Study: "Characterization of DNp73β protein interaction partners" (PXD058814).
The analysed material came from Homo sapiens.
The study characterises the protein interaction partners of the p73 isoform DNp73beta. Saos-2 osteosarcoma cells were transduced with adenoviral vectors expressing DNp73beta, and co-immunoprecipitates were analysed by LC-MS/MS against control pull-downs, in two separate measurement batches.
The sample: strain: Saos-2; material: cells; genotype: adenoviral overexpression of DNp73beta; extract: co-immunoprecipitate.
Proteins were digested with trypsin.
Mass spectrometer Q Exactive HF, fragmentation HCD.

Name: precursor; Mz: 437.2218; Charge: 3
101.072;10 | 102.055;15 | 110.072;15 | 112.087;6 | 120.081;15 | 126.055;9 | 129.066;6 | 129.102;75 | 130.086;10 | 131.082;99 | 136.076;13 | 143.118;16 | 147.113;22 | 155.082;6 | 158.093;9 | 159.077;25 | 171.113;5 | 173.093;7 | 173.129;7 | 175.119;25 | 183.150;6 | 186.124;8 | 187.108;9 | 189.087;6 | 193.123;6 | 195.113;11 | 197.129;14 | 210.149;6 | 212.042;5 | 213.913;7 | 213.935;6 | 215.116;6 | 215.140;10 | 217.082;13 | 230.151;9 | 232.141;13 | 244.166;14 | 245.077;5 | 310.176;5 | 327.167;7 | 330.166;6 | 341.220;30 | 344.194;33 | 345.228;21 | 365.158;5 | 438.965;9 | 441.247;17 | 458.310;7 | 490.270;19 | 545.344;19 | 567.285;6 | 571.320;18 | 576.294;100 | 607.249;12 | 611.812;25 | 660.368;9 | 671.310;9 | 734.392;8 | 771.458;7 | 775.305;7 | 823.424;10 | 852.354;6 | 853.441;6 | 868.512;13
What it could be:
1) SAGDRYDSLLGR	high, 99%
Modified residues: none
Elemental formula: C54H88N18O20
Calculated monoisotopic mass: 1308.6422 Da
Precursor mass error: +1.0 ppm
Intensity explained: 47%
Termini: one end was not made by the enzyme
Ion assignments:
| m/z | ion |
|---|---|
| 101.07 | int(AG-CO) |
| 112.09 | immonium R-NH3 |
| 129.07 | int(AG) |
| 131.08 | a2 |
| 136.08 | immonium Y |
| 143.12 | int(LG-CO) |
| 158.09 | y1-NH3 |
| 159.08 | b2 |
| 171.11 | int(LG) |
| 175.12 | y1 |
| 215.12 | y2-NH3 |
| 232.14 | y2 |
| 345.23 | y3 |
| 458.31 | y4 |
| 490.27 | y8++ |
| 545.34 | y5 |
| 567.29 | y10-H2O++ |
| 576.29 | y10++ |
| 611.81 | y11++ |
| 660.37 | y6 |
| 823.42 | y7 |
| 852.35 | b8 |